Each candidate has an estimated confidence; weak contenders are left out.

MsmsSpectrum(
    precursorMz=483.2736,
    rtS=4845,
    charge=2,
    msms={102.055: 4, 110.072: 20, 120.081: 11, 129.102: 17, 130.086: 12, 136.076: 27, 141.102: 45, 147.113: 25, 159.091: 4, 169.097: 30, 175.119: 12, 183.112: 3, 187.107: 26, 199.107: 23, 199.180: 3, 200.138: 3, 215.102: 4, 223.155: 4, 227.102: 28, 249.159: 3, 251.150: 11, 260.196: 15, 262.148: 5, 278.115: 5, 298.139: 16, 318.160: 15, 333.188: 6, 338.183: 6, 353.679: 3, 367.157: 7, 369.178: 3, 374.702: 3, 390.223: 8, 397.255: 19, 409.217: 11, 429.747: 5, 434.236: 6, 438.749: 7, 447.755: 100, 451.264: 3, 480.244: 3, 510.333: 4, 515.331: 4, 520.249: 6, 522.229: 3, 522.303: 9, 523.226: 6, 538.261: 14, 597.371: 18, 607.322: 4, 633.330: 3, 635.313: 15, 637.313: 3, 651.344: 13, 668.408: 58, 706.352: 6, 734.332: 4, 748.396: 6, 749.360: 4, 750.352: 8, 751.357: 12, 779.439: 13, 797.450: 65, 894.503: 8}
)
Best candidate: APEASIHIK (confidence 0.99)
Calculated monoisotopic mass: 964.5342 Da
Intensity explained: 70%
Bonds covered: 7 of 8
Precursor neutral mass: 964.533 Da
Order taken from the database: S5-I6
What each peak is: Imm-E (102.055); Imm-H (110.072); y1-H2O (129.102); y1-NH3 (130.086); a2 (141.102); y1 (147.113); b2 (169.097); int PE-CO (199.107); int IH-CO (223.155); int PE (227.102); int IH (251.150); y2 (260.196); b3 (298.139); int SIH (338.183); b7^2+ (353.679); b4 (369.178); y7-H2O^2+ (390.223); y3 (397.255); int ASIH (409.217); y8-H2O^2+ (438.749); y8^2+ (447.755); int SIHI (451.264); y5 (597.371); int PEASIH (635.313); y6 (668.408); b7 (706.352); y7-H2O (779.439); y7 (797.450); y8 (894.503)

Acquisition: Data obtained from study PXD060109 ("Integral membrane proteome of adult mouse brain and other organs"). Taxonomy: Mus musculus. Sample conditions: genotype: wild type; material: intestine; extract: integral membrane fraction (carbonate-extracted); time: adult. Enzyme used for proteolysis: trypsin.